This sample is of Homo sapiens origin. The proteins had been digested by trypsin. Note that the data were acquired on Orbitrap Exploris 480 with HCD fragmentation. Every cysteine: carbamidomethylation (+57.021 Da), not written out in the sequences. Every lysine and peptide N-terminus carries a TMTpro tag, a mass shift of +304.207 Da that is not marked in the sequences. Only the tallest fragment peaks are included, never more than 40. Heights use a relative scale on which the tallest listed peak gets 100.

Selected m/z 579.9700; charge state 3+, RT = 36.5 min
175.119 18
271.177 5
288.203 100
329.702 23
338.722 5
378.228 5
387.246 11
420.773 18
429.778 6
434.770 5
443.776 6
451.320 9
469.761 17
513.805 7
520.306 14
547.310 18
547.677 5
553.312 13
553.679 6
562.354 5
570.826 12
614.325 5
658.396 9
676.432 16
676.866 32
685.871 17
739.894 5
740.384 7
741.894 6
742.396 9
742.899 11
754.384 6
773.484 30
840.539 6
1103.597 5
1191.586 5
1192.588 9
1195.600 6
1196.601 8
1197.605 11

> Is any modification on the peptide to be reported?
Yes - phosphorylation on S7.

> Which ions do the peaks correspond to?
  175.12 y(1)+ +R
  288.20 y(2)+ +L
  614.33 y(5)+ +NPD
  520.31 b(2)+ +SQ
  443.78 b(5)++ +PIR
  271.18 y(2)-NH3+
  754.38 y(7)-H3PO4+
  434.77 b(5)-H2O++
  513.81 b(7)-H3PO4++
  570.83 b(8)-H3PO4++
  676.87 b(10)-H3PO4++
  547.31 precursor-H3PO4+++

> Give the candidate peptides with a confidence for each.
1) SQPIRAS(+79.97)NPDLR [99%]

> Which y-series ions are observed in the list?
y1, y2 and y5.

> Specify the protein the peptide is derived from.
TRAF2 and NCK-interacting protein kinase (TNIK, Q9UKE5), residues 701 to 712.

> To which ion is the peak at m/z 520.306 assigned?
The peak at m/z 520.306 is assigned to b(2)+, which represents the first 2 residues (SQ), charge 1+.